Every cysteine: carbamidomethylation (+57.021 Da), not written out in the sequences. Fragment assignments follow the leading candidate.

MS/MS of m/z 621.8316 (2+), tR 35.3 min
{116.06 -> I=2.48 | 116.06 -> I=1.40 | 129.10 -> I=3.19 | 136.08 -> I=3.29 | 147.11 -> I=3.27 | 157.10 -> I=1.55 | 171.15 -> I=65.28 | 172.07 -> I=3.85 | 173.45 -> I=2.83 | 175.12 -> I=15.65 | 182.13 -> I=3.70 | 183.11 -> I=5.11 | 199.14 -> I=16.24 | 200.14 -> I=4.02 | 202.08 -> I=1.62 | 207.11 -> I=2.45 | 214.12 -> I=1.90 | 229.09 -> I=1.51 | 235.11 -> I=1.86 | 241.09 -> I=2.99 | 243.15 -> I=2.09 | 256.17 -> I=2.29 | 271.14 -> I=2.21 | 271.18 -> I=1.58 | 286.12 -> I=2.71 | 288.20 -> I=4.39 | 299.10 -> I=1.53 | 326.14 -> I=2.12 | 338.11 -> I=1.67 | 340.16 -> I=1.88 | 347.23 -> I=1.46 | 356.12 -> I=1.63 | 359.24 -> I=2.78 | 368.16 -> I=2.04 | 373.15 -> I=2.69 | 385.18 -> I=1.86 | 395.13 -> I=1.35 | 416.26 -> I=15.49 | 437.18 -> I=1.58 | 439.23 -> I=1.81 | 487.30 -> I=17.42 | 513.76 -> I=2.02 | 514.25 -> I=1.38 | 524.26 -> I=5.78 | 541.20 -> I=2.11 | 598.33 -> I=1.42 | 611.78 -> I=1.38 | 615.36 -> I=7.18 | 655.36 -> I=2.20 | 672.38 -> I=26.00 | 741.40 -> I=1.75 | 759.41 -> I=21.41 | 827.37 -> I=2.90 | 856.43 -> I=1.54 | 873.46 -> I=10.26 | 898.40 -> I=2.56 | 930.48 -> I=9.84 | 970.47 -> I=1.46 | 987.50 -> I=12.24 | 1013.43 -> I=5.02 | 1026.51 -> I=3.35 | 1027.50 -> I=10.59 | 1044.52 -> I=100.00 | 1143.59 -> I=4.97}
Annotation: int. VG-CO (129.10), int. VG (157.10), a2 (171.15), int. GN (172.07), y1 (175.12), b2 (199.14), int. NS (202.08), int. VGG (214.12), int. GGN (229.09), b3 (256.17), int. VGGG (271.14), y2-NH3 (271.18), int. GGGN (286.12), y2 (288.20), y3 (359.24), y4 (416.26), y5 (487.30), y12-H2O^2+ (513.76), y12-NH3^2+ (514.25), y6-NH3 (598.33), y6 (615.36), y7-NH3 (655.36), y7 (672.38), y8-H2O (741.40), y8 (759.41), y9-NH3 (856.43), y9 (873.46), y10 (930.48), y11-NH3 (970.47), y11 (987.50), y12-H2O (1026.51), y12-NH3 (1027.50), y12 (1044.52), y13 (1143.59)
Match: VVGGGNSGQAGAIR
Probability: 0.99
Elemental formula: C50H87N19O18; Monoisotopic mass: 1241.6476 Da; Intensity explained: 83%; Cleavages seen: 13 of 13; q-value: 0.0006; Specificity: one end was not made by the enzyme; Order taken from the database: none

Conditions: The sample derives from Fusobacterium nucleatum subsp. nucleatum ATCC 23726. Experimental condition: strain: ATCC 23726; material: cells; genome: NZ_CP028109.1. The digestion used trypsin. Spectra from Orbitrap Fusion, fragmentation method HCD.